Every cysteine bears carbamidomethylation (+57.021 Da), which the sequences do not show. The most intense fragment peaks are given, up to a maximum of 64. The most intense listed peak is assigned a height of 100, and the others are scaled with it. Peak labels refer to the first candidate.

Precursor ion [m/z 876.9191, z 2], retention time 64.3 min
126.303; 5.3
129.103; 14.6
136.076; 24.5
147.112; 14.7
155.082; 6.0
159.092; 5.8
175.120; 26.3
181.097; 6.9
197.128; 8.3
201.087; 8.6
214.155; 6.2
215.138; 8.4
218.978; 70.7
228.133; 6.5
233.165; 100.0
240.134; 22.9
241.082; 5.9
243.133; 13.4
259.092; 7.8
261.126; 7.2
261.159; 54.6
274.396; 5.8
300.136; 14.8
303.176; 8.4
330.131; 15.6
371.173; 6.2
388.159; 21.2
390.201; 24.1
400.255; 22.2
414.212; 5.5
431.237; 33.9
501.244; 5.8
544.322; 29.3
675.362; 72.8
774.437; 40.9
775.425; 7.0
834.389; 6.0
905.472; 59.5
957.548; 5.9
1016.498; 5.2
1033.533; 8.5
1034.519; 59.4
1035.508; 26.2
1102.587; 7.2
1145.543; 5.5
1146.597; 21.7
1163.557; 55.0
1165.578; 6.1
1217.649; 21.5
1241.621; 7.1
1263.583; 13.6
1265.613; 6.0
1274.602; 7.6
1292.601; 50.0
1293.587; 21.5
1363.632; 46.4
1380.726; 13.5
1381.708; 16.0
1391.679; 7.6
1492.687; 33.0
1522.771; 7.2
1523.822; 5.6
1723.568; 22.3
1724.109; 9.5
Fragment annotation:
* 175.120 = y1 +R
* 303.176 = y2 +Q
* 431.237 = y3 +Q
* 544.322 = y4 +L
* 675.362 = y5 +M
* 774.437 = y6 +V
* 905.472 = y7 +M
* 1034.519 = y8 +E
* 1163.557 = y9 +E
* 1292.601 = y10 +E
* 1363.632 = y11 +A
* 1492.687 = y12 +E
* 261.159 = b2 +FL
* 390.201 = b3 +E
* 414.212 = y3-NH3
* 1016.498 = y8-H2O
* 1145.543 = y9-H2O
* 1274.602 = y10-H2O
* 233.165 = a2
* 201.087 = int EA
* 215.138 = int LE-CO
* 241.082 = int EE-H2O
* 243.133 = int LE
* 259.092 = int EE
* 330.131 = int EAE
Assignment: FLEAEEEMVMLQQR (99%)
Formula: C75H121N19O25S2; Monoisotopic mass: 1751.8222 Da; Precursor error: +0.8 ppm; Explained intensity: 60%; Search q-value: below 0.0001; Taxon: Drosophila melanogaster; Residues whose order the peaks leave open: F1-L2

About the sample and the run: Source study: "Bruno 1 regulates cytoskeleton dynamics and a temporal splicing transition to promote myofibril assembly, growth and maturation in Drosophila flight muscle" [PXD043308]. The sample analysed here came from Drosophila melanogaster. The study examines how the CELF family RNA-binding protein Bruno 1 (Bru1) controls myofibril assembly, growth and maturation and a developmental splicing transition in Drosophila indirect flight muscle. Whole-proteome label-free mass spectrometry compared control (w1118) and bru1 mutant (bru1M2) flight muscle at 72 h after puparium formation and in 1-day adults, with 4 biological replicates per genotype, alongside mRNA-Seq. Experimental condition: material: flight muscle. The protease here was trypsin. The measurements used Q Exactive HF as the mass spectrometer and HCD for fragmentation.